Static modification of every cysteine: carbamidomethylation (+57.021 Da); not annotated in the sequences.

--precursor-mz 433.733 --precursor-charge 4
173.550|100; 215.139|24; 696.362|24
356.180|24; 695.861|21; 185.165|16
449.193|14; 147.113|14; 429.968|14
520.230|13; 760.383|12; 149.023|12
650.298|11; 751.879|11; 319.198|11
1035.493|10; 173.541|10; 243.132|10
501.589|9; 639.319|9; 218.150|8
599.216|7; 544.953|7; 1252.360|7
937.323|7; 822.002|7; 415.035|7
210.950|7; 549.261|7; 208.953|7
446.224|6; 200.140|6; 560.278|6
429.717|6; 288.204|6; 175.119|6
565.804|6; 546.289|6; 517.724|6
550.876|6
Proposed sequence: VLELNKKQESEDTAK (prob. 99%)
Modifications: none
Molecular formula: C73H126N20O28
Protein's organism: Mus musculus
Order not shown by the fragments: N5-K6, K7-E9, S10-D12
Assignments:
696.362  y12++ 13C
695.861  y12++
185.165  a2
147.113  y1
760.383  y13++
650.298  y6
319.198  y3
1035.493  y9
639.319  y11++
218.150  y2
544.953  y14+++
200.140  y2-H2O

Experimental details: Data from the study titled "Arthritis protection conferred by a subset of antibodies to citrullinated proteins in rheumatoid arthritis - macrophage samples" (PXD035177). The sample material stems from Mus musculus. The study tests whether monoclonal anti-citrullinated protein antibodies from rheumatoid arthritis patients are pathogenic or protective in mouse arthritis models. For this dataset, proteins from LPS-stimulated mouse macrophages were immunoprecipitated with biotinylated monoclonal antibodies (E4, the L2 antibody and the E4 mutant) to compare which proteins each antibody binds. Recorded for this sample: material: macrophage protein extract; treatment: LPS stimulation overnight; dose: 500 ng/ml LPS; extract: immunoprecipitation with biotinylated monoclonal antibody. The protein sample was treated with trypsin for digestion. The mass spectrometer used was Orbitrap Fusion Lumos, with HCD as the fragmentation method.